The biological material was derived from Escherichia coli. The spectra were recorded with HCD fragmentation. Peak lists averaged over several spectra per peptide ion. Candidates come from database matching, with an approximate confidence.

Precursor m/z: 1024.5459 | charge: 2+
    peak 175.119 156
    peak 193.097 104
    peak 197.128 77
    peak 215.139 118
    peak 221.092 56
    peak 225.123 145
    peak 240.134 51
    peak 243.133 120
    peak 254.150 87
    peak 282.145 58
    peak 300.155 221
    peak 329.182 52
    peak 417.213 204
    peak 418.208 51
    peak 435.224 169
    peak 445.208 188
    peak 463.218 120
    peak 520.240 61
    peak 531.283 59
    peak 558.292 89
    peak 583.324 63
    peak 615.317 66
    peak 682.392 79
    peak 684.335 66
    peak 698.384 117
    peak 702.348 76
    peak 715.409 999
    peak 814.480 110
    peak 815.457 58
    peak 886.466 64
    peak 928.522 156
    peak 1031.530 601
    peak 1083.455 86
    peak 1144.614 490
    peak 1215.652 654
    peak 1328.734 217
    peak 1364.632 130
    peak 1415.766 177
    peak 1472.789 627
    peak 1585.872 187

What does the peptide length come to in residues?
It has 20 residues.

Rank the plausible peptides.
ELGYLGSLAICNVPGSSLVR, probability 0.99

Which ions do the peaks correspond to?
175.119 is y1; 193.097 is int GY-28; 197.128 is int VP; 215.139 is a2; 221.092 is int GY; 225.123 is b2-18; 243.133 is b2; 254.150 is int VPG; 282.145 is b3-18; 300.155 is b3; 329.182 is int GSLA; 435.224 is a4; 445.208 is b4-18; 463.218 is b4; 558.292 is b5-18; 615.317 is b6-18; 698.384 is y7-17; 702.348 is b7-18; 715.409 is y7; 814.480 is y8; 886.466 is b9-18; 928.522 is y9; 1031.530 is y10; 1144.614 is y11; 1215.652 is y12; 1328.734 is y13; 1415.766 is y14; 1472.789 is y15; 1585.872 is y16

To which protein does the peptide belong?
Glutamine--fructose-6-phosphate aminotransferase [isomerizing] (glmS, P17169), residues 365 to 384.

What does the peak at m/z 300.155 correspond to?
You are looking at b3 at m/z 300.155, which corresponds to the first 3 residues (ELG), charge 1+.

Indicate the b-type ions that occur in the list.
b2, b3 and b4.

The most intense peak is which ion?
The identity of the m/z 715.409 peak is y7: the last 7 residues (PGSSLVR), charge 1+.